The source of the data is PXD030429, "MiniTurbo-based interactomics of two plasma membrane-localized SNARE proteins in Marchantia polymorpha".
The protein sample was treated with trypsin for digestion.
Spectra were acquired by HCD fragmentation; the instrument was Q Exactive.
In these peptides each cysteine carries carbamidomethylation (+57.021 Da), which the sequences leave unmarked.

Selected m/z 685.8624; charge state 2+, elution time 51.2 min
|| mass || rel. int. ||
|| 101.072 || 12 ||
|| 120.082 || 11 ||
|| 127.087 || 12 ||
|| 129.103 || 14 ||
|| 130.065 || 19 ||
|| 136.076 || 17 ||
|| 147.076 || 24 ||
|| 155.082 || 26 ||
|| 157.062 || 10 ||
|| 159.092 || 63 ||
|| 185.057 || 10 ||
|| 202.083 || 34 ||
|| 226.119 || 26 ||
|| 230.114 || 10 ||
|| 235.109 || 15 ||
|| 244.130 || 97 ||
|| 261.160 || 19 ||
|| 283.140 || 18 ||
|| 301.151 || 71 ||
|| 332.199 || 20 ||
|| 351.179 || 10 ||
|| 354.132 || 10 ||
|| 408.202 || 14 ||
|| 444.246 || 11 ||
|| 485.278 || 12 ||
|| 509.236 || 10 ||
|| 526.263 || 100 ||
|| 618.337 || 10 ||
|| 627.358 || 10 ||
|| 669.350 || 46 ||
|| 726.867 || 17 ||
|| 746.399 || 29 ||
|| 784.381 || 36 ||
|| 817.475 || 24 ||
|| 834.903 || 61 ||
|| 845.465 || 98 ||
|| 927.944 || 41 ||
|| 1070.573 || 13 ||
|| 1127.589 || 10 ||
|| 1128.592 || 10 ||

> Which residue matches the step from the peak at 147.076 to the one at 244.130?
The gap amounts to 97.054; the matching residue is proline (P) at residue mass 97.053.

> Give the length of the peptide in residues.
The peptide has 15 residues.

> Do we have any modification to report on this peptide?
No, none to report.

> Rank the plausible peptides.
{"GGVHGPIGAVPQGPQ": 0.99}

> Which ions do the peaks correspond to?
y(1) +Q at 147.08; y(2) +P at 244.13; y(3) +G at 301.15; y(5) +PQ at 526.26; b(4) at 351.18; b(5) +G at 408.20; b(7) +PI at 618.34; b(9) +GA at 746.40; b(10) +V at 845.47; b(12) +PQ at 1070.57; b(13) +G at 1127.59; y(2)-H2O at 226.12; y(3)-H2O at 283.14; y(5)-NH3 at 509.24; a(10) at 817.48; internal GP-CO at 127.09; internal GP at 155.08; immonium Q at 101.07; b(13) isotope at 1128.59

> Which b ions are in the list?
b4, b5, b7, b9, b10, b12 and b13.